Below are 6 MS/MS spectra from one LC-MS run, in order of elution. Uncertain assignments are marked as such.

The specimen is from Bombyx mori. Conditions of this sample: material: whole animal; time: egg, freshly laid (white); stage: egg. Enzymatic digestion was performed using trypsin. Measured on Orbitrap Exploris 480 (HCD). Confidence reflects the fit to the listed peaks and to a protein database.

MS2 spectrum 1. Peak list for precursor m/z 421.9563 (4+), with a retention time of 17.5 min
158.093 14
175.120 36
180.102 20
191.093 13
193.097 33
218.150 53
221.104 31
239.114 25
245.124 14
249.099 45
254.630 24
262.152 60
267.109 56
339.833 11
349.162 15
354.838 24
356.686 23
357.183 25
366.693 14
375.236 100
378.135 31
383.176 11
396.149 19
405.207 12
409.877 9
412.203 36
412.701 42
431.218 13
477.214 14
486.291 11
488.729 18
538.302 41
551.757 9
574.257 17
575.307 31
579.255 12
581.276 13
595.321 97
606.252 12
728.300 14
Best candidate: HEEKK(cam)DEHGYISR, probability 0.40; else HEEK(cam)KDEHGYISR, probability 0.30
Annotation (top candidate): y1 +R 175.12; y2 +S 262.15; y3 +I 375.24; y4 +Y 538.30; y5 +G 595.32; y6^2 +H 366.69; y7^2 +E 431.22; y8^2 +D 488.73; b2 +HE 267.11; b3 +E 396.15; b6^2 +KK(cam)D 412.70; b7^2 +E 477.21; b9^2 +HG 574.26; b9^3 383.18; y1-NH3 158.09; y2-NH3 245.12; b2-H2O 249.10; b3-H2O 378.14; a2 239.11

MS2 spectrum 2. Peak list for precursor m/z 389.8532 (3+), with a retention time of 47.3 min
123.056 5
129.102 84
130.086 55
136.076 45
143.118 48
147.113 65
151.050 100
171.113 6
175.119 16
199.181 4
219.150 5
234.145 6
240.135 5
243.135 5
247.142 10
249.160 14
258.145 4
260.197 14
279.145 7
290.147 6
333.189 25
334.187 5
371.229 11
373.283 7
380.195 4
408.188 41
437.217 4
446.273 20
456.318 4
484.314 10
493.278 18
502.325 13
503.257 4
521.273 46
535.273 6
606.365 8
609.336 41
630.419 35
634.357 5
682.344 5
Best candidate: not identified

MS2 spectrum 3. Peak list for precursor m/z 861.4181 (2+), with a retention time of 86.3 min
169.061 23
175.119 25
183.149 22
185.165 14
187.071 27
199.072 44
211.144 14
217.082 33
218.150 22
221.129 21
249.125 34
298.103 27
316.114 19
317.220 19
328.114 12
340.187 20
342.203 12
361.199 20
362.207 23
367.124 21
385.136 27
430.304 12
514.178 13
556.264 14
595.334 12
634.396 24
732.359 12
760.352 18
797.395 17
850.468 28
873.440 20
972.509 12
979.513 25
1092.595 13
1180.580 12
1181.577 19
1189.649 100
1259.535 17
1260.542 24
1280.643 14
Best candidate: EGESEPLETDGFIVAK selected as M+1, probability 0.99
Stretches of unproven order: E1-G2, S4-E5, T9-D10, G11-F12, A15-K16
Annotation: y2 +AK 218.15; y3 +V 317.22; y4 +I 430.30; y6 +GF 634.40; y8 +TD 850.47; y9 +E 979.51; y10 +L 1092.60; y11 +P 1189.65; y11^2 595.33; b2 +EG 187.07; b3 +E 316.11; b2-H2O 169.06; b3-H2O 298.10; b4-H2O 385.14; b5-H2O 514.18; int PL-CO 183.15; int ES-H2O 199.07; int PL 211.14; int ES 217.08; int EPL 340.19; int PLETD 556.26

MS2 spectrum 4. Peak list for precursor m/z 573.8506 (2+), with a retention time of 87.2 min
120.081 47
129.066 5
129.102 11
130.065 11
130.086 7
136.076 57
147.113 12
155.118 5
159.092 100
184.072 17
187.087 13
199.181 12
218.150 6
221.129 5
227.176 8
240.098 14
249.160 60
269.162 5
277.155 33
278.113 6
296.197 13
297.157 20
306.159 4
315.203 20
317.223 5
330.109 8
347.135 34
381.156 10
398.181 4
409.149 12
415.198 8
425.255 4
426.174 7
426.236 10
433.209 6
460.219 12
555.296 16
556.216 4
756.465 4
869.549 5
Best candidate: LYLINSPVVK selected as M+1, probability 0.60
Annotation: y1 +K 147.11; y7 756.47; y8 +L 869.55; b2 +LY 277.16; y1-H2O 129.10; y1-NH3 130.09; a2 249.16; int PVV 296.20; Y immonium 136.08

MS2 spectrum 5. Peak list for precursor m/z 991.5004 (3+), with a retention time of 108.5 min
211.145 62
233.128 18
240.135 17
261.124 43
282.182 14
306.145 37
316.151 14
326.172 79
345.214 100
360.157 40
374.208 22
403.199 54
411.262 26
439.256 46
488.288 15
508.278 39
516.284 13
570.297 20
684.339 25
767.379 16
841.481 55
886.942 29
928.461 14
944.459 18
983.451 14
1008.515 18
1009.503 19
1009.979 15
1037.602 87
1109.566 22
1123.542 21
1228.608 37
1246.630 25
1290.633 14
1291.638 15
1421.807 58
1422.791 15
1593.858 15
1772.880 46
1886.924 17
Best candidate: AAYPIPIDIMNPSDNLHTAAVC(cam)VYPTK selected as M+1, probability 0.90
Stretches of unproven order: A1-Y3, P6-I7, D8-M10, P12-L16, A19-V21, C22-V23, P25-K27
Annotation: y3 +PTK 345.21; y4 +Y 508.28; y6 +C(cam)V 767.38; y9 +AAV 1008.52; y10 +T 1109.57; y11 +H 1246.63; y16 1772.88; y16^2 886.94; y17 +N 1886.92; y20^2 +DIM 1123.54; y22^2 +PI 1228.61; b3 +AAY 306.15; b4 +P 403.20; b5 +I 516.28; b19-NH3^2 1009.50; a5 488.29; int PID 326.17; int YPI 374.21; int IPID 439.26; int PIDIM 570.30; int PIDIMN 684.34

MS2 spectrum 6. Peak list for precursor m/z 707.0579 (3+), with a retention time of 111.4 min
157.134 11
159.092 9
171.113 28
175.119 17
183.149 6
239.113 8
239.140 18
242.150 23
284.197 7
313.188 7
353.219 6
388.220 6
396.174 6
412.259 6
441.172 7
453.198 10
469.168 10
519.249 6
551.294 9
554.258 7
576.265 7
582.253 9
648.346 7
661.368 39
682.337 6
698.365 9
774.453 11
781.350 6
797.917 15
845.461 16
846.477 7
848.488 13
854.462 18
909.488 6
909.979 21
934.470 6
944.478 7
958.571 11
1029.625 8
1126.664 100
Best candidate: VAIQLN(deam)DTHPALAIPEFLR, probability 0.90
Stretches of unproven order: V1-A2, N6-H9, P10-A11, L12-A13, P15-L18
Annotation: y1 +R 175.12; y5 661.37; y6 +I 774.45; y8 +LA 958.57; y10 +PA 1126.66; y14^2 797.92; y15^2 +L 854.46; b2 +VA 171.11; b3 +I 284.20; b4 +Q 412.26; y15-H2O^2 845.46; y16-H2O^2 909.49; y16-NH3^2 909.98; int TH 239.11; int IQ 242.15; int AIQ 313.19; int PALA 353.22; int N(deam)DTH 469.17